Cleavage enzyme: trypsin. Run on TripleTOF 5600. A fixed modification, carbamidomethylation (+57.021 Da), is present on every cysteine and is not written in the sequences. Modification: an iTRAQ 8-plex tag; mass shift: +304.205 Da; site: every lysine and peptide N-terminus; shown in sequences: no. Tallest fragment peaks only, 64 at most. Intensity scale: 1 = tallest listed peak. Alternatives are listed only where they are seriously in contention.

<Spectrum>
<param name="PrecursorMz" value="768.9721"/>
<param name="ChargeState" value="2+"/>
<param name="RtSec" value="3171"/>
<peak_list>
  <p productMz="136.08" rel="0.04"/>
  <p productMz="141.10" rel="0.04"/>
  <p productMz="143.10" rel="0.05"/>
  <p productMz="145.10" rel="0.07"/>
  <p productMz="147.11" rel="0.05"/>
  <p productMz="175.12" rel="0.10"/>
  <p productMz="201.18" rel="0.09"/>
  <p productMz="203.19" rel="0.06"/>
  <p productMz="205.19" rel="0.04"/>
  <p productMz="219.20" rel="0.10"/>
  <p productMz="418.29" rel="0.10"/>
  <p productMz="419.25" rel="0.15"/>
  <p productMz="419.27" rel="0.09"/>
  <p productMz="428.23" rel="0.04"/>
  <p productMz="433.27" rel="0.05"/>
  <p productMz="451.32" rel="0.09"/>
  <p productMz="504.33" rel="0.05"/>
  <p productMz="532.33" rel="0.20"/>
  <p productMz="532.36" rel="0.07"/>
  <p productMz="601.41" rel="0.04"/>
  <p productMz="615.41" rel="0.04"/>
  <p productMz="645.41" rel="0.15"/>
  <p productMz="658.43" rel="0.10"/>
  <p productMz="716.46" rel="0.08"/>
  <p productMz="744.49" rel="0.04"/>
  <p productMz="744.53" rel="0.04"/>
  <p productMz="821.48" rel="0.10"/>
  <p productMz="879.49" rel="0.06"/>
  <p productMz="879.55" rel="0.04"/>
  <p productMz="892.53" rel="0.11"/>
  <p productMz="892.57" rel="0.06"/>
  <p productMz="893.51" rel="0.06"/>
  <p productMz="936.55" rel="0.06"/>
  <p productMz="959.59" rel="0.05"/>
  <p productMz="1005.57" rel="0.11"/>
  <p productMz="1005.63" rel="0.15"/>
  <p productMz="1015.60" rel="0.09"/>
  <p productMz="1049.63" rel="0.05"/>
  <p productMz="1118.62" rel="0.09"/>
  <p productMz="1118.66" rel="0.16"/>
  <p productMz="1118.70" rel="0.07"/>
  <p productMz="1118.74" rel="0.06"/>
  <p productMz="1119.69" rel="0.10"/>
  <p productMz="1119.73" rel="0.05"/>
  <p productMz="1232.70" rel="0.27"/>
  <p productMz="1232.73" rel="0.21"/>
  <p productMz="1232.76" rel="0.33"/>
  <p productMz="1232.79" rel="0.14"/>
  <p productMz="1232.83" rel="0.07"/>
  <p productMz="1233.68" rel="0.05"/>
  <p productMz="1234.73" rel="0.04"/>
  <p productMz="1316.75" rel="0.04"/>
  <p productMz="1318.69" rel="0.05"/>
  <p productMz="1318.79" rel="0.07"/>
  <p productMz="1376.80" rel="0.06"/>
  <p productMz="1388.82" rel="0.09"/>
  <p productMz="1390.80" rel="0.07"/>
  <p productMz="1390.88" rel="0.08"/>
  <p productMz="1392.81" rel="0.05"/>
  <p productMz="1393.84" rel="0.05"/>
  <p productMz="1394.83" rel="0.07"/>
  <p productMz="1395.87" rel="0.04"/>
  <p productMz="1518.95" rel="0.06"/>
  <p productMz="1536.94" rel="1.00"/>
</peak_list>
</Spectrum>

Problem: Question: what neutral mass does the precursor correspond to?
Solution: Using (m/z − 1.00728) × 2, the mass is 1535.930 Da.

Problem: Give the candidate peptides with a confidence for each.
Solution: NLLAYGLSLIR
Confidence in the match: 0.99
Competing matches: none

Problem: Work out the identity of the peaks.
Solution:
175.12,y(1) +R
601.41,y(5)
658.43,y(6) +G
821.48,y(7) +Y
892.53,y(8) +A
1005.63,y(9) +L
1118.70,y(10) +L
716.46,b(4)
936.55,b(6) +YG
1049.63,b(7) +L
1118.66,b(8)-H2O
1232.73,b(9)-NH3
1536.94,parent
136.08,immonium Y